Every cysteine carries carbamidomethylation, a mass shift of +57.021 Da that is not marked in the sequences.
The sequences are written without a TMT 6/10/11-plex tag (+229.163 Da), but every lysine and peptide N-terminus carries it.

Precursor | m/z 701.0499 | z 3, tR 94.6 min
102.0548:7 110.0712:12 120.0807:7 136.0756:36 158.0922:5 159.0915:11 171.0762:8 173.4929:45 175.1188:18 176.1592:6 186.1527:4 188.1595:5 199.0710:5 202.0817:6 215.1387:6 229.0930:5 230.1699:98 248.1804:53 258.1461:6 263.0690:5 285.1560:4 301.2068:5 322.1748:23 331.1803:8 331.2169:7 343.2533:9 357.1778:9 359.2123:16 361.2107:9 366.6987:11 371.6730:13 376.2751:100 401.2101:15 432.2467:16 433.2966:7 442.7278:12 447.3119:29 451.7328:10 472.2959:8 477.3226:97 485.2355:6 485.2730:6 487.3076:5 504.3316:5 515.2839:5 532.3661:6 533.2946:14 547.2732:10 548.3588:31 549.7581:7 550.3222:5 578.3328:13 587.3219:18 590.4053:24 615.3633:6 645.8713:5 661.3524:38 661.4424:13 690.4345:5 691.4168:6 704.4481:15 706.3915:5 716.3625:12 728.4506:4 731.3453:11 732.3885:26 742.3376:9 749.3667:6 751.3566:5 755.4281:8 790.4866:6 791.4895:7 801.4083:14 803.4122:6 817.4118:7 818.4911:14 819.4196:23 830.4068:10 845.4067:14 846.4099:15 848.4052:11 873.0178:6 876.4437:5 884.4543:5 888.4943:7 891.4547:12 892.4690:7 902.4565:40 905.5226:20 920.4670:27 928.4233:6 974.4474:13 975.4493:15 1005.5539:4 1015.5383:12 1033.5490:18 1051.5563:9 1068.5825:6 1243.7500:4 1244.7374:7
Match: MATQASTLYSNNITK - 0.99
PTMs: only the fixed ones
Molecular formula: C85[13C]8H155N21[15N]2O29S
Share of listed intensity explained: 47%
Bonds covered: 14 of 14
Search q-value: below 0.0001
Stretches of unproven order: none
Fragment annotation: Imm-Y 136.08, cleaved tag 230.17, b1 361.21, y1 376.28, b2 432.25, y2 477.32, b3-H2O 515.28, b3 533.29, y3 590.41, b4 661.35, y4 704.45, b5 732.39, b6-H2O 801.41, y5 818.49, b6 819.42, y6-NH3 888.49, a7 892.47, b7-H2O 902.46, y6 905.52, b7 920.47, a8 1005.55, b8-H2O 1015.54, b8 1033.55, y7-NH3 1051.56, y7 1068.58

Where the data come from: The biological material was derived from Sus scrofa domesticus. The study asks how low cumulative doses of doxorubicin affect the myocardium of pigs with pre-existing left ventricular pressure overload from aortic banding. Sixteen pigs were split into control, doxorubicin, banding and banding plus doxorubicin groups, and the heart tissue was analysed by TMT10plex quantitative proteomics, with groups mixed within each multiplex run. Recorded for this sample: strain: Large White; material: myocardial tissue. The proteins were cleaved with trypsin. Acquisition details: instrument Orbitrap Fusion, fragmentation HCD.